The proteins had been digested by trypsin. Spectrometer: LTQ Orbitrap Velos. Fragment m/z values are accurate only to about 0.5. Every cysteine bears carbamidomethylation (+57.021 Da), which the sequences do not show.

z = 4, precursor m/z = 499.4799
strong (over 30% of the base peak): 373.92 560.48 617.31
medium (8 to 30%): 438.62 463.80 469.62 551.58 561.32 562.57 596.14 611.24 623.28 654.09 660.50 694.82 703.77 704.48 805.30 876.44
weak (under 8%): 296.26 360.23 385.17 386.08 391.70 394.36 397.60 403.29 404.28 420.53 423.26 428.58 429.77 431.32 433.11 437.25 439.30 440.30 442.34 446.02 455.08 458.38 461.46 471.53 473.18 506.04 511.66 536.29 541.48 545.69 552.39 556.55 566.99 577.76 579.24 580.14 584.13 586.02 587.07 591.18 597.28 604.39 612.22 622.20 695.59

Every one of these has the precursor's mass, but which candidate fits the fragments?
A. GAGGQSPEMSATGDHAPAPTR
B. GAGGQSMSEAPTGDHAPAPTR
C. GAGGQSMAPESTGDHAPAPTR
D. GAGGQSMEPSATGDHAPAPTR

Answer: B (GAGGQSMSEAPTGDHAPAPTR). Per candidate, the matched b and y ions number 11 for A, 18 for B, 13 for C and 13 for D.

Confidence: 99%
Fragment matches:
373.92	y11+++
438.62	b10++
469.62	y14+++
560.48	y11++
596.14	y12++
623.28	y19+++
660.50	y13++
694.82	y14-H2O++
703.77	y14++
805.30	b9
876.44	b10